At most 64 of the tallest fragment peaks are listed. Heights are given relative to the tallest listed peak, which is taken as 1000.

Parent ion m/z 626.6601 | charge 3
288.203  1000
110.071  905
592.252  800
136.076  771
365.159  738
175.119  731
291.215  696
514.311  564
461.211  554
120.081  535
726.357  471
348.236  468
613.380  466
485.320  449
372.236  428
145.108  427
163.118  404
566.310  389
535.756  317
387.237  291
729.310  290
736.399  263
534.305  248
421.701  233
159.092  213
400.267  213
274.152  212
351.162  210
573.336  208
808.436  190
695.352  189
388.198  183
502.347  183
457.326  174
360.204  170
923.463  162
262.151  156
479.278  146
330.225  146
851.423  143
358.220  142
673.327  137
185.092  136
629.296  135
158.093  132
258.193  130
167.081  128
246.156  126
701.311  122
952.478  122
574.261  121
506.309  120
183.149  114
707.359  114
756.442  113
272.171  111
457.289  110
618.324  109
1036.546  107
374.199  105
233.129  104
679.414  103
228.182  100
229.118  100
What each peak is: {"y1 +R": 175.12, "y2 +I": 288.20, "y5 +AVD": 573.34, "y6 +Y": 736.40, "y7 +D": 851.42, "y8 +T": 952.48, "b1 +[+144.1021]-L": 258.19, "b2 +N": 372.24, "b3 +I": 485.32, "b4 +Q": 613.38, "y1-NH3": 158.09, "a3": 457.33, "immonium Y": 136.08, "intact tag": 145.11}
Peptide: [+144.1021]-LNIQPSETDYAVDIR
Conf.: 99%
Also possible: none close
Elemental formula: C79[13C]3H132N21[15N]O28 | Monoisotopic mass: 1876.9652 Da | Matched intensity: 30% | Bonds covered: 10 of 14 | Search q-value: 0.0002 | Protein: UDP-glucose:glycoprotein glucosyltransferase 1 (Uggt1, Q6P5E4) | Organism: Mus musculus | Precursor neutral mass: 1876.958 Da | Residues whose order the peaks leave open: P5-E7, A11-D13

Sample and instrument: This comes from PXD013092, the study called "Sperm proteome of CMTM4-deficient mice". Material from Mus musculus was analysed. Sample details: material: sperm; itraq mix: Cmtm4 knockout and wild type. The proteins underwent trypsin digestion. Measurements were performed with Q Exactive as the instrument.